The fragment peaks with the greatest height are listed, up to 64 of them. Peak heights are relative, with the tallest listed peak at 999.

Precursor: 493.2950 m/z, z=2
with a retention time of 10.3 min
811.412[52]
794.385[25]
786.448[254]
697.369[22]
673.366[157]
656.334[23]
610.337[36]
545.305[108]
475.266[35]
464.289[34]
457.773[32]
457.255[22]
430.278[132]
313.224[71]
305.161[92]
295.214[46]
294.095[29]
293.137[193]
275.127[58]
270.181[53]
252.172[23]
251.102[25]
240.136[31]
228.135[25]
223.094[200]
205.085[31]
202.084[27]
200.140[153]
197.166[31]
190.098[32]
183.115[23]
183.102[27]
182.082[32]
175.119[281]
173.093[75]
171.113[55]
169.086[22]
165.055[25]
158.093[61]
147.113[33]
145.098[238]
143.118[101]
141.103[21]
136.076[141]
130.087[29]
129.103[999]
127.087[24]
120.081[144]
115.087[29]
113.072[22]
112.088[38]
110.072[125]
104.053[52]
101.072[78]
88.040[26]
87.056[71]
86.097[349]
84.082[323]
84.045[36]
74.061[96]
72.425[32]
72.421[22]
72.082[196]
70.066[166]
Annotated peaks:
175.12  y1 +R
430.28  y4 +AIA
545.31  y5 +D
673.37  y6 +Q
786.45  y7 +L
457.77  y8(2+) +K
200.14  b2 +AK
313.22  b3 +L
158.09  y1-NH3
656.33  y6-NH3
183.12  b2-NH3
295.21  b3-H2O
84.05  Imm-Q-NH3
84.08  Imm-K-NH3
86.10  Imm-L/I
88.04  Imm-D
101.07  Imm-Q
112.09  Imm-R-NH3
Suggested sequence: AKLQDAIAR (99%)
Modified residues: none | Calculated monoisotopic mass: 984.5716 Da | Error: +3.9 ppm | Matched intensity: 36% | Bonds covered: 6 of 8 | Protein: Band 7 domain-containing protein (NITMOv2_1147, A0A0K2G9F0) | Residues: 148-156 | Observed mass: 984.575 Da

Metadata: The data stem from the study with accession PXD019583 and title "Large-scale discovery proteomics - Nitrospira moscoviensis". Organism of origin: Nitrospira moscoviensis. Sample details: strain: M-1; genome: NZ_CP011801.1; material: cells; medium: NOB mineral salts medium with nitrite; setting: membrane bioreactor, steady state; extract: membrane protein fraction (DDM solubilised). Digestion protease: trypsin. MS instrument: Q Exactive.